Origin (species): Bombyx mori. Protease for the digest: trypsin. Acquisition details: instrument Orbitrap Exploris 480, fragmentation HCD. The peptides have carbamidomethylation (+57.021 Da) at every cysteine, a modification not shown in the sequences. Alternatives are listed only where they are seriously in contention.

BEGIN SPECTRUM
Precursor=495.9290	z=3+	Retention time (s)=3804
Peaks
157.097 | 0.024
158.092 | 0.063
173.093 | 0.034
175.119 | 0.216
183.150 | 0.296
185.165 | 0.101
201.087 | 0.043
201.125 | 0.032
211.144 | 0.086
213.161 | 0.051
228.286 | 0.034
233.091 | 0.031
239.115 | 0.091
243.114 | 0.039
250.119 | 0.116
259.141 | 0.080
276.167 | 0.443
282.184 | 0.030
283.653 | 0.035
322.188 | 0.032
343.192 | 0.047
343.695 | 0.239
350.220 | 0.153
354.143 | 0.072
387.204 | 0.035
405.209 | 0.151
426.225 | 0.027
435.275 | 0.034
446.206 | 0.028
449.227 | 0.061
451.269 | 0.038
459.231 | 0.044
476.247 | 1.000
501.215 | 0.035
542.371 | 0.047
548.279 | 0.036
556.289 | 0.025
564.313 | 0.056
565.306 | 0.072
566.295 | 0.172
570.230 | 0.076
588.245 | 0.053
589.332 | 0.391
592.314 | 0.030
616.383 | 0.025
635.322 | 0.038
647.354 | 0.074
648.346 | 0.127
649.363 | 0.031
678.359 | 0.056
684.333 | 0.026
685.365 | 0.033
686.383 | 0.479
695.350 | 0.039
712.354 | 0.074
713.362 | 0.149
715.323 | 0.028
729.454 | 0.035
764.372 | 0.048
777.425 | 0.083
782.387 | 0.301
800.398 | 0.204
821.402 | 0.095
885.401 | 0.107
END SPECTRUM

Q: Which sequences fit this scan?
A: LVHTDFSPIAETR
P(correct): 99%

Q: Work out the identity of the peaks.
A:
* 476.247 = y(4)
* 686.383 = y(6)
* 276.167 = y(2)
* 589.332 = y(5)
* 782.387 = b(7)-H2O
* 183.150 = PI-CO internal
* 343.695 = y(6)++
* 175.119 = y(1)
* 800.398 = b(7)
* 566.295 = b(5)
* 350.220 = b(3)
* 405.209 = y(3)
* 713.362 = b(6)
* 185.165 = a(2)
* 239.115 = HT internal
* 211.144 = PI internal
* 259.141 = y(2)-NH3
* 354.143 = HTD internal
* 158.092 = y(1)-NH3
* 449.227 = b(8)++
* 213.161 = b(2)
* 201.087 = AE internal
* 695.350 = b(6)-H2O
* 451.269 = b(4)
* 548.279 = b(5)-H2O
* 283.653 = b(5)++
* 173.093 = AE-CO internal
* 685.365 = a(6)
* 282.184 = PIA internal

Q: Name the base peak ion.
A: The annotation at m/z 476.247 is y(4), which stands for the last 4 residues (AETR), charge 1+.

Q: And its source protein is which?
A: Hikeshi-like domain-containing protein (101741726, A0A8R1WL62), residues 13 to 25.

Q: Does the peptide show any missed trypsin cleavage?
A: Missed sites: 0.